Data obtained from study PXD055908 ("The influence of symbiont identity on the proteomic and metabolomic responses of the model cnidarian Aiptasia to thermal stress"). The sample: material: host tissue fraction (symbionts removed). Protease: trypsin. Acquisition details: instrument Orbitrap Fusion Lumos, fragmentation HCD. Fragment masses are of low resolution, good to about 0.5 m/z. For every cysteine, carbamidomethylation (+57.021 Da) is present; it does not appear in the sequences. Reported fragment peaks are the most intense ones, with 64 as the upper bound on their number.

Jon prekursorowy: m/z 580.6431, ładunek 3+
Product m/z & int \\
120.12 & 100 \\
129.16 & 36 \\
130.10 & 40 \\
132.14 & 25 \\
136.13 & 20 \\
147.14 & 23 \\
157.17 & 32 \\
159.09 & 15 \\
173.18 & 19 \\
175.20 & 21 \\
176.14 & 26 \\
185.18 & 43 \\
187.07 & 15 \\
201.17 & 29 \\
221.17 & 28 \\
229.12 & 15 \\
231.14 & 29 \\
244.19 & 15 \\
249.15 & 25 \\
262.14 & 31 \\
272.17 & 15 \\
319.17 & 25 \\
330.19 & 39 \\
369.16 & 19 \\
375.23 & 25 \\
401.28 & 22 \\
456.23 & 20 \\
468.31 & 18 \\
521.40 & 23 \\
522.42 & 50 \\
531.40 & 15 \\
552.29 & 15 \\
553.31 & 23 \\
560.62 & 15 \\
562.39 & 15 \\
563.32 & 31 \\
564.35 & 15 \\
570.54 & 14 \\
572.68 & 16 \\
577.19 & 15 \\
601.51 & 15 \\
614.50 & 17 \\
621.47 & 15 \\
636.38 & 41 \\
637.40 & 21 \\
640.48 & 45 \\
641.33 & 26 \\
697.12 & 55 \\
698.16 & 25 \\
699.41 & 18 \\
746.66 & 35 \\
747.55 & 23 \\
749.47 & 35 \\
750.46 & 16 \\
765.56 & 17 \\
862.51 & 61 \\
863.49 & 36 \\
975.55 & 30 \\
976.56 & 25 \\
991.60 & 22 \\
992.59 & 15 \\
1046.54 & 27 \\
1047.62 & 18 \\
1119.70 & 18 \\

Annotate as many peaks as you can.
[(120.12, "F immonium"), (157.17, "y1-H2O"), (175.20, "y1"), (221.17, "a2"), (231.14, "b2-H2O or b4++"), (249.15, "b2"), (330.19, "b3-H2O"), (375.23, "y6++ or b6++"), (521.40, "y4"), (560.62, "y9++"), (601.51, "b10-H2O++"), (621.47, "b5"), (636.38, "y5"), (637.40, "y5 isotope"), (640.48, "y10++"), (697.12, "y11++"), (746.66, "y12++"), (749.47, "y6"), (750.46, "y6 isotope"), (862.51, "y7"), (863.49, "y7 isotope"), (991.60, "y8 or b8"), (1119.70, "y9")]

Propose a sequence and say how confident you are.
FTVLCQELLDAFKR
Probability correct: 0.99

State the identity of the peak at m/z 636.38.
For m/z 636.38, the assignment is y5: the last 5 residues (DAFKR), charge 1+.

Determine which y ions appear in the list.
y1, y4, y5, y6, y7, y9, y10, y11 and y12.